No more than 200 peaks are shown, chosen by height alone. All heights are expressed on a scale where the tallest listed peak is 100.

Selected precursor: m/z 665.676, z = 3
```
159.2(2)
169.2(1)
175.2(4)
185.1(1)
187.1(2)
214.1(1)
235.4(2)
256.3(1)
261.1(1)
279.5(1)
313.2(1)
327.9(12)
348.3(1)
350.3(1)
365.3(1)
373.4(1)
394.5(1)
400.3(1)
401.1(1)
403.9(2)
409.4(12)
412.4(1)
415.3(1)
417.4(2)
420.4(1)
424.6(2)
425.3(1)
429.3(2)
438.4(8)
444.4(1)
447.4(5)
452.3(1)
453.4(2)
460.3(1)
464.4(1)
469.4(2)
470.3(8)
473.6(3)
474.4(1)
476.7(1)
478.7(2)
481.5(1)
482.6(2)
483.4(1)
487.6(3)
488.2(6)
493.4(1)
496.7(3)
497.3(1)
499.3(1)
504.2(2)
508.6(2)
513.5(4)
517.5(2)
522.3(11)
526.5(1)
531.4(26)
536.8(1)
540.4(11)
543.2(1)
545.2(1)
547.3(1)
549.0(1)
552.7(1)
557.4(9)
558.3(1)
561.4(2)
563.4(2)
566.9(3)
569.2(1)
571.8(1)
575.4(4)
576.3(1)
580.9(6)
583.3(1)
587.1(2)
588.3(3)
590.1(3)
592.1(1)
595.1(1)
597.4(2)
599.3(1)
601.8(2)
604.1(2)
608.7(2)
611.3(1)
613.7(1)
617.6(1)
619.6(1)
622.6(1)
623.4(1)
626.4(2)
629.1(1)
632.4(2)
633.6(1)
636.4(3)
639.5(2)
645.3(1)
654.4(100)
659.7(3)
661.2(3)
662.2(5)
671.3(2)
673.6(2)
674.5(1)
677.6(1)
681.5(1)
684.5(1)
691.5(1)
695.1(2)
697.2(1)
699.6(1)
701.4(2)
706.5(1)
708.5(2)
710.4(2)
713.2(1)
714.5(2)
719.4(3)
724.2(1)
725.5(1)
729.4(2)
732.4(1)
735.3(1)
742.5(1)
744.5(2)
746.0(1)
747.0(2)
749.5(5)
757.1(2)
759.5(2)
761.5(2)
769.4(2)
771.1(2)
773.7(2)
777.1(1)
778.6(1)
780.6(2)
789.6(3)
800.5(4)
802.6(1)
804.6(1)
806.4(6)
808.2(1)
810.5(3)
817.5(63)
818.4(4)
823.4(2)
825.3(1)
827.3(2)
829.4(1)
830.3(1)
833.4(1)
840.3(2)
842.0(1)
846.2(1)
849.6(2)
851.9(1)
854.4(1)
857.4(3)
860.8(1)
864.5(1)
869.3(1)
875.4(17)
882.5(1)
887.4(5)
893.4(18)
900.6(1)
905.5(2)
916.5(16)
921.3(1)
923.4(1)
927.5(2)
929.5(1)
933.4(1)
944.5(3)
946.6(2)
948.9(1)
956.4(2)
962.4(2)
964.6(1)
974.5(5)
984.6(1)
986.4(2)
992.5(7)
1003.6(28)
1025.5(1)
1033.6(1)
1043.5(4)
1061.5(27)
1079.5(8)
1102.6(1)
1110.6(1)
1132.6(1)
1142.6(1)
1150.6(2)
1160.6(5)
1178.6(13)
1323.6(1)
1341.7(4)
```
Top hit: SSGGKASSSGSVSVYPSPVVR
Chance of being right: 0.99
Calculated mass: 1994.0069 Da
Cleavages seen: 12 of 20
Protein match: NADH dehydrogenase [ubiquinone] 1 beta subcomplex subunit 11, mitochondrial (NDUFB11, A0A6J0U0C5)
Location: 25-45
Organism: Pogona vitticeps
Peptide ends: one end was not made by the enzyme
Order not fixed by the main ion series: S1-K5, P18-R21
Annotation:
327.9,y6++
409.4,y7++
417.4,b5+
447.4,b11++
470.3,y4+
488.2,b6+
531.4,b13-H2O++
540.4,b13++
557.4,y5+
558.3,y5+ isotope
575.4,b7+
576.3,b7+ isotope
636.4,y6-H2O+
654.4,y6+
749.5,b9+
800.5,y7-NH3+
806.4,b10+
817.5,y7+
818.4,y7+ isotope
875.4,b11-H2O+
893.4,b11+
916.5,y8+
974.5,b12-H2O+
992.5,b12+
1003.6,y9+
1061.5,b13-H2O+
1079.5,b13+
1160.6,b14-H2O+
1178.6,b14+
1341.7,b15+

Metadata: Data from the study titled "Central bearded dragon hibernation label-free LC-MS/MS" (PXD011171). Derived from Pogona vitticeps. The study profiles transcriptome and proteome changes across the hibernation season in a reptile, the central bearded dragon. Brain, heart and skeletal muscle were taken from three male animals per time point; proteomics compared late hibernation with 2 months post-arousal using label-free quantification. Proteolysis: trypsin. The instrument in this experiment was Orbitrap Fusion Lumos. Fragment m/z values are accurate only to about 0.5.